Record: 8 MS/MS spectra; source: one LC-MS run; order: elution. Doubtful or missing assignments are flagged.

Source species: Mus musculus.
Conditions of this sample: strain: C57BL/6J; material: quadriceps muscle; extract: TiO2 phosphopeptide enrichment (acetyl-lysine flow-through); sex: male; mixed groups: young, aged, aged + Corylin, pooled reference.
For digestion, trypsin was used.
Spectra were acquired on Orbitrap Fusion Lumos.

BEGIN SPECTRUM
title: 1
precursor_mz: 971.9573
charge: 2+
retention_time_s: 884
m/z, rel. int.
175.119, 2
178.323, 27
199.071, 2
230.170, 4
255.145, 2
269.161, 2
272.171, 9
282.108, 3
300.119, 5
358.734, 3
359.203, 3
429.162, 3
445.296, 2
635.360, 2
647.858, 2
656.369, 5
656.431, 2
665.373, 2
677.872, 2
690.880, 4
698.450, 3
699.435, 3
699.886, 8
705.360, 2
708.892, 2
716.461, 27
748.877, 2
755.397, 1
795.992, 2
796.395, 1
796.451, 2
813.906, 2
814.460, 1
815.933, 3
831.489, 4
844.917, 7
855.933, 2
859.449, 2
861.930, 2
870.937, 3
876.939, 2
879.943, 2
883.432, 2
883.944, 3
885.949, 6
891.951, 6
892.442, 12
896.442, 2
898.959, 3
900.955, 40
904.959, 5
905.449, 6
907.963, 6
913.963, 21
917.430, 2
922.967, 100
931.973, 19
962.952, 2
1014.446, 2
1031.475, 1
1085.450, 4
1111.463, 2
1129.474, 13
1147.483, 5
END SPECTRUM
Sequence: [Acetyl]-SSTESPGRTS[Phospho]DK[TMT6plex]SPR
Posterior probability: 60%
Next best: [Acetyl]-SSTESPGRT[Phospho]SDK[TMT6plex]SPR, 25%; [Acetyl]-SSTES[Phospho]PGRTSDK[TMT6plex]SPR, 10%
Explained peaks (top candidate):
ion	m/z
parent-98^2	922.967
y4	716.461
b11-98	1129.474
y2	272.171
y11-98^2	699.886
y10-98^2	656.369
b3-18	300.119
whole tag	230.170
y5	831.489
b4-18	429.162
y3	359.203
y4-17	699.435
y4-18	698.450
y1	175.119
internal-K[TMT6plex]S	445.296
y2-17	255.145
b10-98	1014.446
b2-18	199.071
y10^2	705.360
y11^2	748.877
parent-18^2	962.952
y5-17	814.460

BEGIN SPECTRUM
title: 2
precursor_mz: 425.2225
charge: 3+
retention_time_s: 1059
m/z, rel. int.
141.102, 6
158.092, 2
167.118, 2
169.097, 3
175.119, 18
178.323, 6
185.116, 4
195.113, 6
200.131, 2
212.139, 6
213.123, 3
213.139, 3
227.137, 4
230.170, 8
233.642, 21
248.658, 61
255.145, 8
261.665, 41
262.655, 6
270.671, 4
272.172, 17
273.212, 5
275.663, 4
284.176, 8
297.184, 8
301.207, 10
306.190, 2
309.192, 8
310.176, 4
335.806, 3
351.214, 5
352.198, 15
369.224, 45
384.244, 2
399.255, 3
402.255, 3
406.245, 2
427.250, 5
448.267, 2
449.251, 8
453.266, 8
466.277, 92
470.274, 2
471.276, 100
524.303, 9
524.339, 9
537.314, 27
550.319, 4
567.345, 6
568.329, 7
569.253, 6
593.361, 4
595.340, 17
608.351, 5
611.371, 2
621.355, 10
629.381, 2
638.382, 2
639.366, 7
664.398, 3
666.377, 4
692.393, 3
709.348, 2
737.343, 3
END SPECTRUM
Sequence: [TMT6plex]-ATS[Phospho]PAAPPPR
Posterior probability: 95%
Next best: n/a
Molecular formula: C50[13C]4H90N14[15N]O18P
Explained peaks:
ion	m/z
b3-98	471.276
y4	466.277
y3	369.224
y5	537.314
y4^2	233.642
y1	175.119
y2	272.172
y3-17	352.198
b1	301.207
y4-17	449.251
whole tag	230.170
y2-17	255.145
b5-98	639.366
b4-98	568.329
internal-PA-28	141.102
b3	569.253
internal-PP	195.113
y3-18	351.214
a1	273.212
y6	608.351
y3^2	185.116
b5	737.343
internal-PA	169.097
b2	402.255
internal-PP-28	167.118
a5	709.348
b2-18	384.244
y4-18	448.267
y1-17	158.092

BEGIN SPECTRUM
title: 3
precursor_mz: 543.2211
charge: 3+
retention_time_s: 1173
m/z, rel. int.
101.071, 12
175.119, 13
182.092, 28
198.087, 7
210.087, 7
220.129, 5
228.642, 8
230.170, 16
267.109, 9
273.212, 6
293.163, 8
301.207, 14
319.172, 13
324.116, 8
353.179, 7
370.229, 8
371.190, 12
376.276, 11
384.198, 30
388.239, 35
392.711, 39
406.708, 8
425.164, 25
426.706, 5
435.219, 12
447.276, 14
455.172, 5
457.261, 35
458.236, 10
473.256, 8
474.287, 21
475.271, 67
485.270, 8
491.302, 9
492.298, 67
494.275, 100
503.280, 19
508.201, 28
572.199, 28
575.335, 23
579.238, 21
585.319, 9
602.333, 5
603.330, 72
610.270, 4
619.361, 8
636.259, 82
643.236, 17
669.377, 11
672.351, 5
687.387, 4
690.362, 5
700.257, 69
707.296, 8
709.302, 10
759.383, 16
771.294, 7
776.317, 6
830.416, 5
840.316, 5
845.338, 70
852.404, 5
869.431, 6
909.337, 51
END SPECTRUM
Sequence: [TMT6plex]-ASSQSS[Phospho]AGAM[Oxidation]TC[Methylthio]R
Posterior probability: 95%
Next best: n/a
Molecular formula: C55[13C]4H104N18[15N]O26PS3
Explained peaks:
ion	m/z
y6-64	636.259
b4	603.330
y6	700.257
b3	475.271
b2	388.239
b3-18	457.261
y4	572.199
y4-64	508.201
y3	425.164
a4	575.335
y5-64	579.238
y5	643.236
b6-98	759.383
whole tag	230.170
b1	301.207
a3	447.276
y1	175.119
immonium Q	101.071
b4-18	585.319
y7-64	707.296
y2	324.116
b2-18	370.229
y7	771.294
a1	273.212
b5-18	672.351
b7-98	830.416
y8-98	840.316
b5	690.362

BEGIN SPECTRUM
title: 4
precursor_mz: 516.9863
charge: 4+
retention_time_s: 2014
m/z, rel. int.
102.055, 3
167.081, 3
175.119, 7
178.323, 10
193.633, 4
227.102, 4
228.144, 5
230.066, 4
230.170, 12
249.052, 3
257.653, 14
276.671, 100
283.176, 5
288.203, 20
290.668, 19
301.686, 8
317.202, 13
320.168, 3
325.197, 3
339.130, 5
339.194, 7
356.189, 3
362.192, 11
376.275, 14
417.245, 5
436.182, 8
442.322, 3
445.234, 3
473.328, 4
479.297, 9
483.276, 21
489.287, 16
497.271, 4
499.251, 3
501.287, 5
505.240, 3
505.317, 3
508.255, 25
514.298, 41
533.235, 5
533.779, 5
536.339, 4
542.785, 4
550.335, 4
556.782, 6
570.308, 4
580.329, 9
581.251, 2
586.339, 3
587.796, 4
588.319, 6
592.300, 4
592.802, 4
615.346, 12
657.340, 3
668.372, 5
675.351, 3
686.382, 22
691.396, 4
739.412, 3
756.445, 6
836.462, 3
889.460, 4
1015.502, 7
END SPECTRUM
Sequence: [TMT6plex]-SPS[Phospho]PPPDGS[Phospho]PAATPEIR
Posterior probability: 98%
Next best: n/a
Molecular formula: C80[13C]4H136N21[15N]O34P2
Explained peaks:
ion	m/z
y4	514.298
y6	686.382
b3-98	483.276
y2	288.203
y4^2	257.653
b1	317.202
y5	615.346
whole tag	230.170
b4-98	580.329
y1	175.119
y6-18	668.372
y3	417.245
y4-17	497.271
b7-98	889.460
immonium E	102.055
y7-18	739.412
y8-18	836.462
b3	581.251

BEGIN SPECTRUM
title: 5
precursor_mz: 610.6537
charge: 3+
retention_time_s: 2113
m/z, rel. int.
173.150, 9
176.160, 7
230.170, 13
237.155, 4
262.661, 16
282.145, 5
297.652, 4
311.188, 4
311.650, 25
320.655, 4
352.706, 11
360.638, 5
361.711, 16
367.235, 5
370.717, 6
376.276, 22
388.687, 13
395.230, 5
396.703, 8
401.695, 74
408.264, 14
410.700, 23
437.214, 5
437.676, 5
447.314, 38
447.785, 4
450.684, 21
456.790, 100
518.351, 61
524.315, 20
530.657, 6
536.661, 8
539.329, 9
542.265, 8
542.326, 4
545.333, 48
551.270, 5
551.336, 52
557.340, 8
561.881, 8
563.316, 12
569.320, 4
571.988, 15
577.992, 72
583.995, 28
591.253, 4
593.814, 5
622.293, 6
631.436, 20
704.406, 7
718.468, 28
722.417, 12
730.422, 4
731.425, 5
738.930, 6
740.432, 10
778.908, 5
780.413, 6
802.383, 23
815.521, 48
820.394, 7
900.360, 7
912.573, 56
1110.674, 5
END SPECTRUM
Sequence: [TMT6plex]-S[Phospho]RS[Phospho]PTPPSIAAK[TMT6plex]
Posterior probability: 80%
Next best: [TMT6plex]-SRS[Phospho]PT[Phospho]PPSIAAK[TMT6plex], 5%
Explained peaks (top candidate):
ion	m/z
y7^2	456.790
parent-98^3	577.992
y3	518.351
y7	912.573
y6	815.521
y2	447.314
y5	718.468
b3-98^2	311.650
b5-98^2	410.700
y1	376.276
b5-18^2	450.684
y4	631.436
y6^2	408.264
whole tag	230.170
b5-98	820.394
b5-18	900.360
b3-98	622.293
b8-98^2	551.270
internal-PPS	282.145
y9	1110.674
b3^2	360.638
internal-PPSI	395.230
y7-18^2	447.785
b8-18^2	591.253

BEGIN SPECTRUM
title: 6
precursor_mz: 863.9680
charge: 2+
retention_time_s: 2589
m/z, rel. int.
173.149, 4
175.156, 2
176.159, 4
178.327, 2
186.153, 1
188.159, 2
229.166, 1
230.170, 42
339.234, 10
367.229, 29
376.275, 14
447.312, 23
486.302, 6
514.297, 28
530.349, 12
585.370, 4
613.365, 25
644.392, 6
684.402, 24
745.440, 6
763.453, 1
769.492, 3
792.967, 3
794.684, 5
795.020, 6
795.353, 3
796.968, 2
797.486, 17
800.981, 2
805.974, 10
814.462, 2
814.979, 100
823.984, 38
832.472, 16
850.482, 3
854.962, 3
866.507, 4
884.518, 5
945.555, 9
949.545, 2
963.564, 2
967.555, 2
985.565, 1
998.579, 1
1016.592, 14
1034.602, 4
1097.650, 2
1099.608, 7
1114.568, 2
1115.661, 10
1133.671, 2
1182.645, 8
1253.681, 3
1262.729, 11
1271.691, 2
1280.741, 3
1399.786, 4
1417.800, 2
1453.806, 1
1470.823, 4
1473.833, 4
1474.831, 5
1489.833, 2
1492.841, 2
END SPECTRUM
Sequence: [TMT6plex]-HFVALSTNT[Phospho]AK[TMT6plex]
Posterior probability: 99%
Next best: n/a
Molecular formula: C69[13C]8H126N17[15N]2O23P
Explained peaks:
ion	m/z
parent-98^2	814.979
whole tag	230.170
b1	367.229
b2	514.297
b3	613.365
b4	684.402
y2	447.312
b5	797.486
y6-98	832.472
y8-98	1016.592
y1	376.275
y3-98	530.349
y10-98	1262.729
a1	339.234
y9-98	1115.661
y7-98	945.555
b9-98	1182.645
b8	1099.608
y5-98	745.440
y4-98	644.392
a2	486.302
b6	884.518
a3	585.370
b6-18	866.507
a5	769.492
parent-18^2	854.962
b10-98	1253.681
b7-18	967.555
y8	1114.568
b7	985.565

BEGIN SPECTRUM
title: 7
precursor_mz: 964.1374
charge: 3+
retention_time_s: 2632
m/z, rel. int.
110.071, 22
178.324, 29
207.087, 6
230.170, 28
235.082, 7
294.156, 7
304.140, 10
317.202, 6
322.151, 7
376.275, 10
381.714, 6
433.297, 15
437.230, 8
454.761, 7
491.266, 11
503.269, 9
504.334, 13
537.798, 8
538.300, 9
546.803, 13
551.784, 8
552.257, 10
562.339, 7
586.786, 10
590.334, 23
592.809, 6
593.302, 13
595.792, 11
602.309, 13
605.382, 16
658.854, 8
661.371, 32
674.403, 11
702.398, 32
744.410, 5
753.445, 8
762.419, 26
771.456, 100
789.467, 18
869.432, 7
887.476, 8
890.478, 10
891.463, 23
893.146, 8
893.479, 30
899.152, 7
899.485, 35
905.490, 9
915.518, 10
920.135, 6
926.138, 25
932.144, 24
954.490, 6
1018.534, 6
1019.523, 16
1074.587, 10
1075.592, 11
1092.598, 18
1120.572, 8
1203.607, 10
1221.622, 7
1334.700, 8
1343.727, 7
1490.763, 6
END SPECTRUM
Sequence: [TMT6plex]-SSSVATQQTTLS[Phospho]SIPSHPS[Phospho]TAGK[TMT6plex]
Posterior probability: 40%
Next best: [TMT6plex]-SSSVATQQTTLSS[Phospho]IPSHPS[Phospho]TAGK[TMT6plex], 30%; [TMT6plex]-SSSVATQQTT[Phospho]LSSIPSHPS[Phospho]TAGK[TMT6plex], 15%; [TMT6plex]-SSSVATQQT[Phospho]TLSSIPSHPS[Phospho]TAGK[TMT6plex], 10%
Explained peaks (top candidate):
ion	m/z
y6-98	771.456
b5	661.371
whole tag	230.170
b6	762.419
b4	590.334
immonium H	110.071
y9-98	1092.598
y4	605.382
y2	433.297
y3	504.334
y9-98^2	546.803
y5-98	674.403
b3	491.266
y9^2	595.792
internal-PSH-18	304.140
y9-18^2	586.786
b10-17	1203.607
y1	376.275
b7	890.478
a4	562.339
y7-98^2	454.761
internal-PSH	322.151
y6	869.432
b8	1018.534
b1	317.202
b6-18	744.410

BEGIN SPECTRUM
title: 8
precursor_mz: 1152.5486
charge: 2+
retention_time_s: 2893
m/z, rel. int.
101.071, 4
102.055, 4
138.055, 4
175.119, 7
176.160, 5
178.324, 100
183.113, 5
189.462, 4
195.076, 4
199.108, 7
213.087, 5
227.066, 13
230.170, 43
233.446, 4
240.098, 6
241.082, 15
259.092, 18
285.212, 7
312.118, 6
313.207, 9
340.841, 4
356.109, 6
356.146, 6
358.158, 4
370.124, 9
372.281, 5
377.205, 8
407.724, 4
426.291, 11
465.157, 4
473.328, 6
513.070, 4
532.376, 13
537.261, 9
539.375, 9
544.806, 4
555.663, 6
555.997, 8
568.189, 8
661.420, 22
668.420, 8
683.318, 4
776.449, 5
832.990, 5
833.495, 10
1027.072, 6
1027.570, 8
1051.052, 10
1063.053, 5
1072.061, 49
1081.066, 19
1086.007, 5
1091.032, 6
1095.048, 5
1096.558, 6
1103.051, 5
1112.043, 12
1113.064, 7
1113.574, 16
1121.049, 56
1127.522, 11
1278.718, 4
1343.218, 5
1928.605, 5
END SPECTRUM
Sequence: [TMT6plex]-M[Oxidation]LLEY[Phospho]TDSSYDEK[TMT6plex]R
Posterior probability: 65%
Next best: [TMT6plex]-M[Oxidation]LLEYT[Phospho]DSSYDEK[TMT6plex]R, 25%
Explained peaks (top candidate):
ion	m/z
whole tag	230.170
y3	661.420
y7	1113.574
y2	532.376
b7-64	1127.522
b2-64	426.291
b3-64	539.375
b1	377.205
b4-64	668.420
y1	175.119
y4	776.449
immonium E	102.055